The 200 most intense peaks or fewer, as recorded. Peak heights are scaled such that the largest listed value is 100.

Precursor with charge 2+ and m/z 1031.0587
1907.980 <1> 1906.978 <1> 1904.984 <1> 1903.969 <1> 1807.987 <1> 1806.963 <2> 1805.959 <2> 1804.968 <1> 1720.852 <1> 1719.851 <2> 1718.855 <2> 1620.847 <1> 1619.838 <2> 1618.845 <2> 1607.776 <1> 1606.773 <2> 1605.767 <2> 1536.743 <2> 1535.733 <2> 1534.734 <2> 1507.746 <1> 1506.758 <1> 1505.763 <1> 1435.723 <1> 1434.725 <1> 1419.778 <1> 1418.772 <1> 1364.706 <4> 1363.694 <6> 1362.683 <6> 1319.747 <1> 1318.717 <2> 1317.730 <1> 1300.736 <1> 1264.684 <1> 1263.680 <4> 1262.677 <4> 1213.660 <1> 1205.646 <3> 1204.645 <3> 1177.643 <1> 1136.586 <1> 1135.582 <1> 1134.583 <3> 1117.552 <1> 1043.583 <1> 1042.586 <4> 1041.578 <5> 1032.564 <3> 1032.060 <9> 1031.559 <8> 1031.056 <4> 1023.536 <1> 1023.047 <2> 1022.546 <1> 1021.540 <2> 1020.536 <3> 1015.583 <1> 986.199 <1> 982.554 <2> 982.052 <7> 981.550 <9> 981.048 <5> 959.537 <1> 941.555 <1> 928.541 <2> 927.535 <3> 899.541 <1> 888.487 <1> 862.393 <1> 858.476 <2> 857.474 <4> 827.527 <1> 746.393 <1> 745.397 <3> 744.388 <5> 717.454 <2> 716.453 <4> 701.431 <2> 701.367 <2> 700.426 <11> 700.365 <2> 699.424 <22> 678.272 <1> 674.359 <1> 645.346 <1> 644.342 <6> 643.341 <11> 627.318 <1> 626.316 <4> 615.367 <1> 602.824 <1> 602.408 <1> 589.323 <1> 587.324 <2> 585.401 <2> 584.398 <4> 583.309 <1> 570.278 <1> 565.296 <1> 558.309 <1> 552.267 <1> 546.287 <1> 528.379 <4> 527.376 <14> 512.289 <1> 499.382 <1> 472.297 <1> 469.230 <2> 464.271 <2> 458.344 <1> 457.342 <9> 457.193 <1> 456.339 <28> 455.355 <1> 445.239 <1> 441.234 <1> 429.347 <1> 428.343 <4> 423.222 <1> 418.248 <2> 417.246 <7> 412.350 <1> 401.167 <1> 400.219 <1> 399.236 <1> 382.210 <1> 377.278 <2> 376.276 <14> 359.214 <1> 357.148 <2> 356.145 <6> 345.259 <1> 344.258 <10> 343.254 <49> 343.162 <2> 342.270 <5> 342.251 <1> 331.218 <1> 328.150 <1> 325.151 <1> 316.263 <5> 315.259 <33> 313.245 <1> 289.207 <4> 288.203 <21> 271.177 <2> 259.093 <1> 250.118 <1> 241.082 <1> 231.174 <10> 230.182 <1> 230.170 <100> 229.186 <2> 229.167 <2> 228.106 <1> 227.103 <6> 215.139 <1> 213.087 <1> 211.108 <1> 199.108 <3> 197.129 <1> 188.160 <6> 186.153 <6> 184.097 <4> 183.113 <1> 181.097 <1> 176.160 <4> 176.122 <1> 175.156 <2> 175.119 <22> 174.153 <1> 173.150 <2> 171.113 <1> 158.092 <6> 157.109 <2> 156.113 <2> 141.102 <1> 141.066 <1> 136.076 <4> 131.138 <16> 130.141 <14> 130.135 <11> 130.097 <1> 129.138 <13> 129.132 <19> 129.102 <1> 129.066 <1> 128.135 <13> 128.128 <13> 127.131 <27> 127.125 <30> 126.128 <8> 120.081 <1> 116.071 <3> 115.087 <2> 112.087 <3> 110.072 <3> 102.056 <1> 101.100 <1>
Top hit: (+229.16)-ILAGDK(+100.02)NYITPEELR
Confidence: high, 90%
Other candidates: none
Modifications: a TMT 6/10/11-plex tag on the N-terminus and succinylation on K6; Mass error: +1.7 ppm; Matched intensity: 82%; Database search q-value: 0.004; Source protein: Alpha-actinin-3 (Actn3, O88990); Protein's organism: Mus musculus
Labelled peaks: 102.056: immonium E, 112.087: immonium R-NH3, 126.128: reporter, 127.125: reporter, 127.131: reporter, 128.128: reporter, 128.135: reporter, 129.066: AG internal, 129.132: reporter, 129.138: reporter, 130.135: reporter, 130.141: reporter, 131.138: reporter, 136.076: immonium Y, 157.109: y1-H2O, 158.092: y1-NH3, 171.113: TP-CO internal, 175.119: y1, 176.122: y1 13C, 181.097: TP-H2O internal, 197.129: IT-H2O internal, 199.108: TP internal, 215.139: IT internal, 227.103: PE internal, 228.106: PE internal 13C, 230.170: cleaved tag, 231.174: cleaved tag 13C, 241.082: EE-H2O internal, 259.093: EE internal, 271.177: y2-NH3, 288.203: y2, 289.207: y2 13C, 315.259: a1, 316.263: a1 13C, 328.150: TPE internal, 343.162: K(+100.02)N internal, 343.254: b1, 344.258: b1 13C, 345.259: b1 13C2, 356.145: PEE internal, 357.148: PEE internal 13C, 399.236: y3-H2O, 400.219: y3-NH3, 401.167: GDK(+100.02) internal, 417.246: y3, 418.248: y3 13C, 428.343: a2, 429.347: a2 13C, 441.234: ITPE internal, 456.339: b2, 457.193: TPEE internal, 457.342: b2 13C, 458.344: b2 13C2, 469.230: PEEL internal, 499.382: a3, 512.289: b7-H2O²⁺, 527.376: b3, 528.379: b3 13C, 546.287: y4, 584.398: b4, 585.401: b4 13C, 602.824: b8²⁺, 626.316: y5-NH3, 627.318: y5-NH3 13C, 643.341: y5, 644.342: y5 13C, 645.346: y5 13C2, 699.424: b5, 700.426: b5 13C, 701.431: b5 13C2, 744.388: y6, 745.397: y6 13C, 857.474: y7, 858.476: y7 13C, 899.541: a6, 927.535: b6, 928.541: b6 13C, 1020.536: y8, 1021.540: y8 13C, 1022.546: y8 13C2, 1031.056: prec²⁺, 1031.559: prec²⁺ 13C, 1032.060: prec²⁺ 13C2, 1032.564: prec²⁺ 13C3, 1041.578: b7, 1042.586: b7 13C, 1043.583: b7 13C2, 1117.552: y9-NH3, 1134.583: y9, 1135.582: y9 13C, 1136.586: y9 13C2, 1204.645: b8, 1205.646: b8 13C, 1317.730: b9, 1362.683: y10, 1363.694: y10 13C, 1364.706: y10 13C2, 1418.772: b10, 1419.778: b10 13C, 1534.734: y12, 1535.733: y12 13C, 1536.743: y12 13C2, 1605.767: y13, 1606.773: y13 13C, 1607.776: y13 13C2, 1718.855: y14, 1719.851: y14 13C, 1720.852: y14 13C2

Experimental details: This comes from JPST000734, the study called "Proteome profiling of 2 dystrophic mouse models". The sample comes from Mus musculus. Conditions of this sample: strain: C57BL/6 background; material: tibialis anterior muscle; health: mixed: healthy and Duchenne muscular dystrophy models; multiplexed genotypes: wild type, mdx, mdx52 (3 mice each); fraction: IEF fraction 15. Protein digestion was performed with trypsin. These are HCD spectra acquired on Q Exactive.